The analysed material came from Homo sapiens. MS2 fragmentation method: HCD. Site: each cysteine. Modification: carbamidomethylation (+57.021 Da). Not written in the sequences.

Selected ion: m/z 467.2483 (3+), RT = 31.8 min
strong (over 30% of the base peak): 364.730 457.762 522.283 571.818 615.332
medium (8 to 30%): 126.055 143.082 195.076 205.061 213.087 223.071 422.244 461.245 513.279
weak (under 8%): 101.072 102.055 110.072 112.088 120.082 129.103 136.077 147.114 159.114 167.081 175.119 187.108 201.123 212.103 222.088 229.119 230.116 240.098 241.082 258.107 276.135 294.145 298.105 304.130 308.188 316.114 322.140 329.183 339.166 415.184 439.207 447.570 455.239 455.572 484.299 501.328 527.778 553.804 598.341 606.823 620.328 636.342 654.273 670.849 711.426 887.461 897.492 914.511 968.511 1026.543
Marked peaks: immonium Q = 101.07 | immonium E = 102.06 | immonium R-NH3 = 112.09 | a1 = 143.08 | internal SV-CO = 159.11 | y1 = 175.12 | internal SV = 187.11 | internal VE-CO = 201.12 | internal VE = 229.12 | a2 = 230.12 | b2-H2O = 240.10 | b2-NH3 = 241.08 | b2 = 258.11 | internal EAD-H2O = 298.11 | y5(2+) = 308.19 | internal EAD = 316.11 | a3 = 329.18 | b3-H2O = 339.17 | y6(2+) = 364.73 | internal VEAD = 415.18 | y7(2+) = 422.24 | y8(2+) = 457.76 | precursor-H2O(3+) = 461.25 | y4-NH3 = 484.30 | y4 = 501.33 | y9-H2O(2+) = 513.28 | y9(2+) = 522.28 | y10(2+) = 571.82 | y5-NH3 = 598.34 | y11-NH3(2+) = 606.82 | y11(2+) = 615.33 | b6-H2O = 654.27 | y6-NH3 = 711.43 | y8-NH3 = 897.49 | y8 = 914.51
Putative peptide: (ac)-QSVEADINGLRR (very strong, 99%)
Elemental formula: C57H98N20O21 | Theoretical neutral mass: 1398.7215 Da | Precursor mass error: +1.1 ppm | Cleavages seen: 9 of 11 | Stretches of unproven order: G9-R11